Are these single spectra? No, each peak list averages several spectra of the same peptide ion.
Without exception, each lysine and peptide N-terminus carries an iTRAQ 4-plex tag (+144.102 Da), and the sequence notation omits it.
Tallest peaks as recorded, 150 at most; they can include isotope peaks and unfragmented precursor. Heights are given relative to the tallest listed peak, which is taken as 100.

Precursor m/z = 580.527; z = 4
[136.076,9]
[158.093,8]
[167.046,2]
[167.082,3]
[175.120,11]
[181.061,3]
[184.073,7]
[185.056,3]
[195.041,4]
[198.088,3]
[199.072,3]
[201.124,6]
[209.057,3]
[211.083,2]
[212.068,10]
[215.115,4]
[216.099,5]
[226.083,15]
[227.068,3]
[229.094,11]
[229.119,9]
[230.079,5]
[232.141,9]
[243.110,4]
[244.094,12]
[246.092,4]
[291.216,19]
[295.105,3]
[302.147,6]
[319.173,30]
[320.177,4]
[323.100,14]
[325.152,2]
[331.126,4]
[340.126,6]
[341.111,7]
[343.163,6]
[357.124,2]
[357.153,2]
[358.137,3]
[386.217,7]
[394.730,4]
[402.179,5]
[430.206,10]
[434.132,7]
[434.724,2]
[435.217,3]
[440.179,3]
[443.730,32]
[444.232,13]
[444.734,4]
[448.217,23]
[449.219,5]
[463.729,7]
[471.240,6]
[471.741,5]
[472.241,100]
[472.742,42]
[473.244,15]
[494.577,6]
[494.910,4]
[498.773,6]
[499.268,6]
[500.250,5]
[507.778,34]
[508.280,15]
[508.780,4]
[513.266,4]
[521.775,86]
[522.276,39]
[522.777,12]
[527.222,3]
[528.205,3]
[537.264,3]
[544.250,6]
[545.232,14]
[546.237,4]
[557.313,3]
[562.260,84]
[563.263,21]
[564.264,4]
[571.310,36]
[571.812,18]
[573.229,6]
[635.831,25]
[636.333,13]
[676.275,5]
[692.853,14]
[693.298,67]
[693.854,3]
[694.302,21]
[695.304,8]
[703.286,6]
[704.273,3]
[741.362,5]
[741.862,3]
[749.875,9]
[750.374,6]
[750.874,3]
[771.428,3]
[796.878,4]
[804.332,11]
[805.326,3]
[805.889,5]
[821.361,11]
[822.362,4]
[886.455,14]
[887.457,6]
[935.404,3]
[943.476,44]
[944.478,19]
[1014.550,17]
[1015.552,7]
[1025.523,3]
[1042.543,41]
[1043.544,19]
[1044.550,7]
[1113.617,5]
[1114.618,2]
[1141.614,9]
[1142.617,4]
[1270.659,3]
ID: RIENNDGVVENNQMNESGR, probability 99%
PTMs: only the fixed ones | Elemental formula: C88[13C]3H151N32[15N]O36S | Theoretical neutral mass: 2318.0791 Da | Order taken from the database: R1-N5
Marked peaks: y1-NH3 158.09, y1 175.12, VE-CO internal 201.12, y2-NH3 215.12, y4-NH3++ 216.10, EN-H2O internal 226.08, NN internal 229.09, VE internal 229.12, ND internal 230.08, y2 232.14, NQ internal 243.11, EN internal 244.09, MN internal 246.09, y3-NH3 302.15, y3 319.17, y3 iso1 320.18, VEN-H2O internal 325.15, NES internal 331.13, ENN-H2O internal 340.13, VEN internal 343.16, NNQ internal 357.15, ENN internal 358.14, b5++ 386.22, y7-H2O++ 402.18, y4-H2O 430.21, b6-H2O++ 434.72, b6-NH3++ 435.22, b6++ 443.73, b6++ iso1 444.23, b6++ iso2 444.73, y4 448.22, y4 iso1 449.22, b7-NH3++ 463.73, b7++ 472.24, b7++ iso1 472.74, b7++ iso2 473.24, b8-NH3++ 513.27, b8++ 521.78, b8++ iso1 522.28, b8++ iso2 522.78, y5-H2O 544.25, y5-NH3 545.23, y5-NH3 iso1 546.24, y5 562.26, y5 iso1 563.26, y5 iso2 564.26, b9++ 571.31, b9++ iso1 571.81, b10++ 635.83, b10++ iso1 636.33, y6-NH3 676.28, b11++ 692.85, y6 693.30, y6 iso1 694.30, y6 iso2 695.30, b12-NH3++ 741.36, b12-NH3++ iso1 741.86, b12++ 749.88, b12++ iso1 750.37, b12++ iso2 750.87, b5 771.43, y7-NH3 804.33, y7-NH3 iso1 805.33, y7 821.36, y7 iso1 822.36, b6 886.46, b6 iso1 887.46, y8 935.40, b7 943.48, b7 iso1 944.48, a8 1014.55, a8 iso1 1015.55, b8-NH3 1025.52, b8 1042.54, b8 iso1 1043.54, b8 iso2 1044.55, a9 1113.62, a9 iso1 1114.62, b9 1141.61, b9 iso1 1142.62, b10 1270.66

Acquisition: Organism: Plasmodium falciparum. Peptides were fragmented with HCD.